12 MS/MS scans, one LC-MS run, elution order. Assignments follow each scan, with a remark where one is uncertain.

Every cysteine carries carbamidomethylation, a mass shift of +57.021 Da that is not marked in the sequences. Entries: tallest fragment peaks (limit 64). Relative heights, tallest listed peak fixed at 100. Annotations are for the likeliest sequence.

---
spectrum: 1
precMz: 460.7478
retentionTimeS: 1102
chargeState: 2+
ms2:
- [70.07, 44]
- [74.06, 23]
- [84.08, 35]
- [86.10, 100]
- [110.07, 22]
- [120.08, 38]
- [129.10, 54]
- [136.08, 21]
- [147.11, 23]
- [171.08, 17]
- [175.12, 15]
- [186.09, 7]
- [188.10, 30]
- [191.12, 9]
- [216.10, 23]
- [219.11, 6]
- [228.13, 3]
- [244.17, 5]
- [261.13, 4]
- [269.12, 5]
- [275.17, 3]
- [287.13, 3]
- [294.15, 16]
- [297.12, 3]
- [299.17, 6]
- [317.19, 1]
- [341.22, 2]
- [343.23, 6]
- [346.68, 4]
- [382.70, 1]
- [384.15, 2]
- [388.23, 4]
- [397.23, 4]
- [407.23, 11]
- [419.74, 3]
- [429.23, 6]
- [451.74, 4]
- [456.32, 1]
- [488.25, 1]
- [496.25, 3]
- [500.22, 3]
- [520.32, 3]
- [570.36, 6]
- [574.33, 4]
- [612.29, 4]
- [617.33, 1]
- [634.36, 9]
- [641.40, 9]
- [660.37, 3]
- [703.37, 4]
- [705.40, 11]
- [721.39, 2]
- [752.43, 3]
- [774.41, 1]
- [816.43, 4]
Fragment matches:
147.11	y1
294.15	y2
407.23	y3
520.32	y4
634.36	y5
705.40	y6
216.10	b2
287.13	b3
129.10	y1-H2O
343.23	y3-CH4SO
456.32	y4-CH4SO
570.36	y5-CH4SO
617.33	y5-NH3
641.40	y6-CH4SO
269.12	b3-H2O
384.15	b4-NH3
496.25	b5-H2O
188.10	a2
451.74	parent-H2O++
299.17	int ANI
341.22	int NIL
488.25	int NILM(ox)
74.06	immonium T
84.08	immonium K-NH3
86.10	immonium L/I
Assignment: NTANILM(ox)K
P(correct): 98%
Mass error: +1.5 ppm | Measured neutral mass: 919.481 Da | Order taken from the database: N1-T2

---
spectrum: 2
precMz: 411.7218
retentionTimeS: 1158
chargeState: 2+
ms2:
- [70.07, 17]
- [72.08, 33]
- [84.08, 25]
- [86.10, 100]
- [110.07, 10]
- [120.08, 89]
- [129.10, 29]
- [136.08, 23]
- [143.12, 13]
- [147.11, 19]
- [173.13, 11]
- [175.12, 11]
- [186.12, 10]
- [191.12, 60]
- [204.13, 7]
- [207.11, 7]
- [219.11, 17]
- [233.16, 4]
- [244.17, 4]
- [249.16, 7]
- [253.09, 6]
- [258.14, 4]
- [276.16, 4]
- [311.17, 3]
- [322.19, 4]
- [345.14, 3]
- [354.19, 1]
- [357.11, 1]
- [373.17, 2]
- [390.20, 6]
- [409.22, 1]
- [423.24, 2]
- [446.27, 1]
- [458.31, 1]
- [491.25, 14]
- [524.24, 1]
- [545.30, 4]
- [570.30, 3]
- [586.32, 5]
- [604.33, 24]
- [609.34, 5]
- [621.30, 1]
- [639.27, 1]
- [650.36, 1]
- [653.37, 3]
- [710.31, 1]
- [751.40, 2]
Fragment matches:
147.11	y1
276.16	y2
390.20	y3
491.25	y4
604.33	y5
751.40	y6
219.11	b2
129.10	y1-H2O
258.14	y2-H2O
373.17	y3-NH3
586.32	y5-H2O
191.12	a2
345.14	int TNE
84.08	immonium K-NH3
86.10	immonium L/I
120.08	immonium F
Assignment: AFLTNEK
P(correct): 98%
Mass error: +0.9 ppm | Measured neutral mass: 821.429 Da | Order taken from the database: none

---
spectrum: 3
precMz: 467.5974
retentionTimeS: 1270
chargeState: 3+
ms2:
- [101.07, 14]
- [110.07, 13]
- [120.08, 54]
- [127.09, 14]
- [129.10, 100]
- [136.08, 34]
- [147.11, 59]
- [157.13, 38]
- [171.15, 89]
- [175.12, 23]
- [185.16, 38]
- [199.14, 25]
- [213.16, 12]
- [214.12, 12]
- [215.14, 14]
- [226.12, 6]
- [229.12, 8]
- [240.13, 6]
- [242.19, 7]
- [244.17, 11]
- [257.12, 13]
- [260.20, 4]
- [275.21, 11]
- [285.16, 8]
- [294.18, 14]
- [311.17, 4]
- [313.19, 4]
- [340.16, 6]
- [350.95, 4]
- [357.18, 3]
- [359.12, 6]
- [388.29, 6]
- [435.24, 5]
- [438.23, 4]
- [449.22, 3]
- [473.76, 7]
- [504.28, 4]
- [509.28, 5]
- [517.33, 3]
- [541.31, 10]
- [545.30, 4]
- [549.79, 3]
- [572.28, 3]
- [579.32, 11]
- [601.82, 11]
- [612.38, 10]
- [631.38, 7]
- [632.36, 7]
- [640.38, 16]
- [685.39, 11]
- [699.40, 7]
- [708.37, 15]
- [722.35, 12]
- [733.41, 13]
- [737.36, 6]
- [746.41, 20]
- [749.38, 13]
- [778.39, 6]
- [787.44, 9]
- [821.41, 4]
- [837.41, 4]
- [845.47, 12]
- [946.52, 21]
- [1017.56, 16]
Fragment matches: none made
Assignment: no confident match
Measured neutral mass: 1399.770 Da

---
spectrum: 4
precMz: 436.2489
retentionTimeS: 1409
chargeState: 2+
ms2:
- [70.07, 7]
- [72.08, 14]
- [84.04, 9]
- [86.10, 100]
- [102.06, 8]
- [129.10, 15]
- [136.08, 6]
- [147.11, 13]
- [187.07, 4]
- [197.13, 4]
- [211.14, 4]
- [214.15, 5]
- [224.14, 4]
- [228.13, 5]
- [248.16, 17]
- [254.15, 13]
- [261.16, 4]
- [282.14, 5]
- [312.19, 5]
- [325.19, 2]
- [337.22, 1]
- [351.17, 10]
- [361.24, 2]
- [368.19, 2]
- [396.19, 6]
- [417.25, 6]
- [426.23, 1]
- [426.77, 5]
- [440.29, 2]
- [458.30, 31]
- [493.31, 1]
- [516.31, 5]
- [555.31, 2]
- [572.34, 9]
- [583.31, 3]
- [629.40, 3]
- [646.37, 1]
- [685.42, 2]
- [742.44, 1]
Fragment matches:
147.11	y1
248.16	y2
361.24	y3
458.30	y4
572.34	y5
685.42	y6
742.44	y7
187.07	b2
129.10	y1-H2O
440.29	y4-H2O
555.31	y5-NH3
282.14	b3-H2O
396.19	b4-H2O
102.06	a1
211.14	int PL
228.13	int IN
312.19	int PLT
325.19	int INP
426.23	int NPLT
70.07	immonium P
84.04	immonium E-H2O
86.10	immonium L/I
Assignment: EGINPLTK
P(correct): 99%
Mass error: +2.5 ppm | Measured neutral mass: 870.483 Da | Order taken from the database: none

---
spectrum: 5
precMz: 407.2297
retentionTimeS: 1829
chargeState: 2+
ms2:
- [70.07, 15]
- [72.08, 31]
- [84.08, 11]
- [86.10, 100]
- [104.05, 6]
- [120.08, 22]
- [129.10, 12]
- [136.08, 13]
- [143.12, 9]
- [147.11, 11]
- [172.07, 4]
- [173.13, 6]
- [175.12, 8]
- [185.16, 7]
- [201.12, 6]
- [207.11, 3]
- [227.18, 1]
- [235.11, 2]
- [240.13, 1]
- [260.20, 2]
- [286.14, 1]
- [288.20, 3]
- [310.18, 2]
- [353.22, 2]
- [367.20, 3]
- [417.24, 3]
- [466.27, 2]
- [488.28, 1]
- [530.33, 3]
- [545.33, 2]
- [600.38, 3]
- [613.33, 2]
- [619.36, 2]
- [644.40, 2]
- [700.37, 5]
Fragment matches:
147.11	y1
310.18	y2
367.20	y3
466.27	y4
613.33	y5
700.37	y6
201.12	b2
129.10	y1-H2O
173.13	a2
207.11	int SF-CO
235.11	int SF
72.08	immonium V
84.08	immonium K-NH3
86.10	immonium L/I
120.08	immonium F
136.08	immonium Y
Assignment: ISFVGYK
P(correct): 95%
Mass error: +2.0 ppm | Measured neutral mass: 812.445 Da | Order taken from the database: none

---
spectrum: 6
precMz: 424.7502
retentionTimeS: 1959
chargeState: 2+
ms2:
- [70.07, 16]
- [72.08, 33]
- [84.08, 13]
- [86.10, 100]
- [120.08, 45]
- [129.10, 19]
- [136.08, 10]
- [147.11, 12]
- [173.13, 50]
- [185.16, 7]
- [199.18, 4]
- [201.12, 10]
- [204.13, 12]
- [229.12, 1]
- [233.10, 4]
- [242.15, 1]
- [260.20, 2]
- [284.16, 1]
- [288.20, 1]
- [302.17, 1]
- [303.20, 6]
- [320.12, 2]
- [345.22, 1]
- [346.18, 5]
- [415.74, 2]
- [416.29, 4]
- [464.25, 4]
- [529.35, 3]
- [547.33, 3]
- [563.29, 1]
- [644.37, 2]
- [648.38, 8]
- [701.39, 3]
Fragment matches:
147.11	y1
204.13	y2
303.20	y3
416.29	y4
547.33	y5
648.38	y6
201.12	b2
302.17	b3
129.10	y1-H2O
284.16	b3-H2O
173.13	a2
415.74	parent-H2O++
233.10	int TM
346.18	int LTM
72.08	immonium V
84.08	immonium K-NH3
86.10	immonium L/I
Assignment: SLTMLVGK
P(correct): 95%
Mass error: +2.5 ppm | Measured neutral mass: 847.486 Da | Order taken from the database: S1-L2

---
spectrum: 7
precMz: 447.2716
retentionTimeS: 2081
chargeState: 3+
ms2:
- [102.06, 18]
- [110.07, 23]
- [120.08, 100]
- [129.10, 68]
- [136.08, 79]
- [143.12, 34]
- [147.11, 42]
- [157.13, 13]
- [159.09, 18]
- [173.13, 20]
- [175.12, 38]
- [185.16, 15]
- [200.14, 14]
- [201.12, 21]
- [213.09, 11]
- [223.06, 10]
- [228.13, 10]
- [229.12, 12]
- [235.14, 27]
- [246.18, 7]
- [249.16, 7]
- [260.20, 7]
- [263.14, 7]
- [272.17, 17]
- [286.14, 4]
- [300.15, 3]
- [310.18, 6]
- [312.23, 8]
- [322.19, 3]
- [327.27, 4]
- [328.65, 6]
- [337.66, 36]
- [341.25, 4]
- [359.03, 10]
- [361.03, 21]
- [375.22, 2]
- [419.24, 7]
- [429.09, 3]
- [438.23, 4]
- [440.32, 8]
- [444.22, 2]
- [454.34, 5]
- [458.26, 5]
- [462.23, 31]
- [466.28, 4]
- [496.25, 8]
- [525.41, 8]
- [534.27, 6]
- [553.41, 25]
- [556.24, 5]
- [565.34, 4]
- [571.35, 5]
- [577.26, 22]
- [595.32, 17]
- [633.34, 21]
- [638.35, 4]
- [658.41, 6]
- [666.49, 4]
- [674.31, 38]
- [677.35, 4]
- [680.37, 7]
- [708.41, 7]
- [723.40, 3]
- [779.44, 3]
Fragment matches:
175.12	y1
462.23	y4
577.26	y5
674.31	y6
337.66	y6++
341.25	b3
440.32	b4
553.41	b5
666.49	b6
444.22	y4-H2O
328.65	y6-H2O++
525.41	a5
312.23	int IVV
102.06	immonium E
Assignment: KIVVLLPDTGER
P(correct): 95%
Mass error: +4.4 ppm | Measured neutral mass: 1338.793 Da | Order taken from the database: K1-V3, T9-E11

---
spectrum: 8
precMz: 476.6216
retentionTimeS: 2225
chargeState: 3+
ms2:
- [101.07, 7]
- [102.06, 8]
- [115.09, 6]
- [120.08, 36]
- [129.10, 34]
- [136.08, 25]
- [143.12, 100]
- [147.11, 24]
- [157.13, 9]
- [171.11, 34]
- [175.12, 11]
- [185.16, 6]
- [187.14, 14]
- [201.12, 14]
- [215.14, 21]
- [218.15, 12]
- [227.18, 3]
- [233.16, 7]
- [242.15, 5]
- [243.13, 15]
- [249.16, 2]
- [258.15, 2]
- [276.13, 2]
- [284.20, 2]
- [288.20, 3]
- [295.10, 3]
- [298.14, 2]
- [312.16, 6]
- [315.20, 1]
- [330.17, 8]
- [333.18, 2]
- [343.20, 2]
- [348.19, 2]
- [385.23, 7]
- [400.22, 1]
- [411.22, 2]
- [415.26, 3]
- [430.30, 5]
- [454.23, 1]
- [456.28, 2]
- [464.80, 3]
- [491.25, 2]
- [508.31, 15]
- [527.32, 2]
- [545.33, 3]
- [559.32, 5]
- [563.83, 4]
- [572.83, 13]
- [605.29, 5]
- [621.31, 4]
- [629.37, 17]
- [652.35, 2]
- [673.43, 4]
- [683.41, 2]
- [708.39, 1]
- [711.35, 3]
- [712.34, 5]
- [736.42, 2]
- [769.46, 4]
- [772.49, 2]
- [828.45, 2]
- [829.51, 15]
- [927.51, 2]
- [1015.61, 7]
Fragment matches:
147.11	y1
218.15	y2
430.30	y4
545.33	y5
673.43	y6
772.49	y7
829.51	y8
415.26	y8++
464.80	y9++
1015.61	y10
508.31	y10++
572.83	y11++
629.37	y12++
171.11	b2
284.20	b3
129.10	y1-H2O
201.12	y2-NH3
527.32	y5-H2O
456.28	y9-NH3++
563.83	y11-H2O++
143.12	a2
215.14	int LE-CO
243.13	int LE
312.16	int LES-H2O
330.17	int LES
343.20	int VKD
400.22	int GVKD
102.06	immonium E
Assignment: AVLESVGVKDVLAK
P(correct): 99%
Mass error: +2.4 ppm | Measured neutral mass: 1426.843 Da | Order taken from the database: A1-V2, V11-L12

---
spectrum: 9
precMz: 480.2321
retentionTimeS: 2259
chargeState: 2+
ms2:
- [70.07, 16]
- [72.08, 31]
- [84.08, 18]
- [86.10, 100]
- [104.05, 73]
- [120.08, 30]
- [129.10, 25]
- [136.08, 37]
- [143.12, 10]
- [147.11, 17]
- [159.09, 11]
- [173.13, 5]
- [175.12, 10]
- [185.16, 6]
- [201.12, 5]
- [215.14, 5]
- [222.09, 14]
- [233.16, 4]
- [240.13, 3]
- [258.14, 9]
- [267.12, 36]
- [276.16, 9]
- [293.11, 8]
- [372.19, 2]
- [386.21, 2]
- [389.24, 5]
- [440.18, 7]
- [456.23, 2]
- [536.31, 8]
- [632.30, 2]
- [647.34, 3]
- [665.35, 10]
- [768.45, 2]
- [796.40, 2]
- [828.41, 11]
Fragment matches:
147.11	y1
276.16	y2
389.24	y3
536.31	y4
665.35	y5
828.41	y6
129.10	y1-H2O
258.14	y2-H2O
647.34	y5-H2O
267.12	a2
293.11	int YE
440.18	int YEF
84.08	immonium K-NH3
86.10	immonium L/I
104.05	immonium M
120.08	immonium F
136.08	immonium Y
Assignment: MYEFLEK
P(correct): 98%
Mass error: +2.8 ppm | Measured neutral mass: 958.450 Da | Order taken from the database: none

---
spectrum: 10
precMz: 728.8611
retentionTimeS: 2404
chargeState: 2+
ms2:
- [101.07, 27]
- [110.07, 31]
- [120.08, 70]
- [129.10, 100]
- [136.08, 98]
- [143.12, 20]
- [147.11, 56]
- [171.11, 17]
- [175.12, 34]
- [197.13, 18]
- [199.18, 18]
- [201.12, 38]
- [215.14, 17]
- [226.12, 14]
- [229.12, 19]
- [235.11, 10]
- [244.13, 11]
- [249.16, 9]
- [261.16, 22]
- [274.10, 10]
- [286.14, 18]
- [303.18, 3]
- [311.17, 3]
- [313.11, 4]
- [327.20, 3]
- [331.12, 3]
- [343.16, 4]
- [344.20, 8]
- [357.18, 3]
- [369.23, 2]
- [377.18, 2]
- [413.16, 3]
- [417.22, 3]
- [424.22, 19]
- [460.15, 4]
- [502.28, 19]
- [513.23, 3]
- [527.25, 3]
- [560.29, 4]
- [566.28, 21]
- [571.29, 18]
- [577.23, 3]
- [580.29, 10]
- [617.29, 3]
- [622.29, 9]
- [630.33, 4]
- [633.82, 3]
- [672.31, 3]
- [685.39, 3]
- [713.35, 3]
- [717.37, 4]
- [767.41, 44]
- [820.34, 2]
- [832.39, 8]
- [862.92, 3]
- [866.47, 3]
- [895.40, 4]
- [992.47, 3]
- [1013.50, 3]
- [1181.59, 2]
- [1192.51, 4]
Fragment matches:
147.11	y1
261.16	y2
424.22	y3
571.29	y4
767.41	y6
866.47	y7
1013.50	y8
672.31	y12++
171.11	b2
286.14	b3
129.10	y1-H2O
244.13	y2-NH3
527.25	b6-CH4SO
143.12	a2
197.13	int VP
274.10	int GDT
331.12	int GDTG
344.20	int PVF
120.08	immonium F
136.08	immonium Y
Assignment: IGDTGM(ox)VPVFYNK
P(correct): 95%
Mass error: +0.6 ppm | Measured neutral mass: 1455.708 Da | Order taken from the database: T4-G5, P8-V9

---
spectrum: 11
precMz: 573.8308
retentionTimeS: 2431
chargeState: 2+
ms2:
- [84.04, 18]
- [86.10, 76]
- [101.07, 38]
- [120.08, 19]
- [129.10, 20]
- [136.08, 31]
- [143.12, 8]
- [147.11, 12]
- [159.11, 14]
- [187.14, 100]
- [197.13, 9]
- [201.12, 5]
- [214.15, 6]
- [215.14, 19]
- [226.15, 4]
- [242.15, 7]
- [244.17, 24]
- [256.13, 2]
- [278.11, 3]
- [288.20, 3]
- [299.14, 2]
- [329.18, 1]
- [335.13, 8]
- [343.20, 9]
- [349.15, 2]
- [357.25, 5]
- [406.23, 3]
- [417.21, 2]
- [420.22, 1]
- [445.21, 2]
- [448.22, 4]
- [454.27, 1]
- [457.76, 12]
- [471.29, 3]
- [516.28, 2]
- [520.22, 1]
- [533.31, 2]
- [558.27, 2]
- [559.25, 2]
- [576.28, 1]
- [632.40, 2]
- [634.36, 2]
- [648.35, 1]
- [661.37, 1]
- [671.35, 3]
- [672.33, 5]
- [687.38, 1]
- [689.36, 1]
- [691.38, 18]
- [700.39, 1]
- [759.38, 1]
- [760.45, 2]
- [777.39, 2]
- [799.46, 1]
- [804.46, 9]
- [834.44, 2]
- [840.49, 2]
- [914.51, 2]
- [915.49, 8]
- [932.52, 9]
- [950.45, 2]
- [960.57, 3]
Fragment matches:
147.11	y1
244.17	y2
357.25	y3
471.29	y4
634.36	y5
691.38	y6
804.46	y7
932.52	y8
215.14	b2
343.20	b3
129.10	y1-H2O
226.15	y2-H2O
454.27	y4-NH3
915.49	y8-NH3
197.13	b2-H2O
187.14	a2
214.15	int IQ-CO
242.15	int IQ
278.11	int YN
335.13	int GYN
448.22	int LGYN
84.04	immonium Q-NH3
86.10	immonium L/I
101.07	immonium Q
136.08	immonium Y
Assignment: TIQLGYNLPK
P(correct): 95%
Mass error: +2.3 ppm | Measured neutral mass: 1145.647 Da | Order taken from the database: T1-I2
Probable second peptide in the scan: SVSLQLISATK [z=2] - y4 406.23, y6 632.40, y7 760.45, y9 960.57

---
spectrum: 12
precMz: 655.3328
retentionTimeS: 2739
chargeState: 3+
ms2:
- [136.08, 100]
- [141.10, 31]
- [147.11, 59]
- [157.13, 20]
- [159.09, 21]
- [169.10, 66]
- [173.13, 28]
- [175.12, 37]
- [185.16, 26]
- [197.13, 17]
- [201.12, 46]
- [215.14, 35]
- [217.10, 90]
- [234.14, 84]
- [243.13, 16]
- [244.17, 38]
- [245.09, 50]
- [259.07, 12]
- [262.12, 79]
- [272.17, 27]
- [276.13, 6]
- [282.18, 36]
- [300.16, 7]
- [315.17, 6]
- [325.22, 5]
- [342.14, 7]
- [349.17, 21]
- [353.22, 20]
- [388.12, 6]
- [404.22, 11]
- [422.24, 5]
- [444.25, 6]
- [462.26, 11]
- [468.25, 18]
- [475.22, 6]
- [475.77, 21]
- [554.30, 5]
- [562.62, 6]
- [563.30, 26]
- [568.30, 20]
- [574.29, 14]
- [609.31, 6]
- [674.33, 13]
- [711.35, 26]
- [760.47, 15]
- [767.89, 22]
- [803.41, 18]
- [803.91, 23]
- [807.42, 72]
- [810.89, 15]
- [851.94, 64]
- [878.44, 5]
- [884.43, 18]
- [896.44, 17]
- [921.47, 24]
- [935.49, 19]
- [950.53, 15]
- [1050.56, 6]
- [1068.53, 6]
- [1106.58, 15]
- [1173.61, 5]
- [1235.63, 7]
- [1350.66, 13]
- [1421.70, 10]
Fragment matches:
147.11	y1
234.14	y2
349.17	y3
462.26	y4
1350.66	y12
1421.70	y13
711.35	y13++
767.89	y14++
803.41	y15++
851.94	y16++
568.30	y16+++
262.12	b2
444.25	y4-H2O
245.09	b2-NH3
342.14	b3-NH3
282.18	int PAL
315.17	int EGK
353.22	int PALA
803.91	y15++ iso1
Assignment: FNPALAEEGKNPFSLDSK
P(correct): 99%
Mass error: +4.0 ppm | Measured neutral mass: 1962.977 Da | Order taken from the database: F1-N2, E7-S14

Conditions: Digestion was done with trypsin. Spectra from Q Exactive HF.